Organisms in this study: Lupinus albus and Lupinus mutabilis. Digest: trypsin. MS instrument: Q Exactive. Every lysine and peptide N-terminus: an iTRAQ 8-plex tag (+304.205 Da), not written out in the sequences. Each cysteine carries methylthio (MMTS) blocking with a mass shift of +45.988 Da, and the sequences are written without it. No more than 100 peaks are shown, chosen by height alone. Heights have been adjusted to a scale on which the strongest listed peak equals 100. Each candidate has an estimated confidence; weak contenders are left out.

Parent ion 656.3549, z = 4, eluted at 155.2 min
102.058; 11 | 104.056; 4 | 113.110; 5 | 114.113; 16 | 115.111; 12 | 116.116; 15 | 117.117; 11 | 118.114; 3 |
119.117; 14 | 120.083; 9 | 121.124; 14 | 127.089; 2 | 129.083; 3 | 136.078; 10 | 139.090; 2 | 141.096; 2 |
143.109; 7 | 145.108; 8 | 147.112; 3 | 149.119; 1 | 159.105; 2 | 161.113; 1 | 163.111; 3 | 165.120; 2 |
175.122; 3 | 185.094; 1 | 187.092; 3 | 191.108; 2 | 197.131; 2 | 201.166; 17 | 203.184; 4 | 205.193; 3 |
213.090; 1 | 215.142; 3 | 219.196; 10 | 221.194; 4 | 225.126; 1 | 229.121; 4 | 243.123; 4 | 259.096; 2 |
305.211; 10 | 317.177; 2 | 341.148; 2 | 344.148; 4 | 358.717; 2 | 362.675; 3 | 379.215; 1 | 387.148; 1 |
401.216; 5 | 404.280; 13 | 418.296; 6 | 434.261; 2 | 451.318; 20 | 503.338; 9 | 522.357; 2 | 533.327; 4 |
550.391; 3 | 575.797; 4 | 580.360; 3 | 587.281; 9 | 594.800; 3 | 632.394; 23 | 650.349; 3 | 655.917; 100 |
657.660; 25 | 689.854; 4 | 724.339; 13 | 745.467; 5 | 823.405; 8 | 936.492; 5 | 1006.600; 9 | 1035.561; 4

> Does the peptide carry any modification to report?
No, there is none to report.

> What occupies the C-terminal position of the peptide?
Arginine, R.

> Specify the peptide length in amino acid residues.
Length: 20 residues.

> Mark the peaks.
113.110 is reporter | 114.113 is reporter | 115.111 is reporter | 116.116 is reporter | 117.117 is reporter | 118.114 is reporter | 119.117 is reporter | 175.122 is y1 | 305.211 is cleaved tag | 344.148 is internal DID | 362.675 is y6²⁺ | 401.216 is y3 | 404.280 is b1 | 575.797 is y10²⁺ | 587.281 is y5 | 632.394 is b3 | 689.854 is y12²⁺ | 724.339 is y6 | 823.405 is y7 | 936.492 is y8 | 1035.561 is y9

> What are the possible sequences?
VVELQEELDIDVLVHGEPER
Estimated confidence: very strong, 98%
Close rivals: none close

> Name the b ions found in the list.
b1 and b3.

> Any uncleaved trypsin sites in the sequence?
No.

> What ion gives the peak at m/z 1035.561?
The ion y9 accounts for m/z 1035.561: the last 9 residues (VLVHGEPER), charge 1+.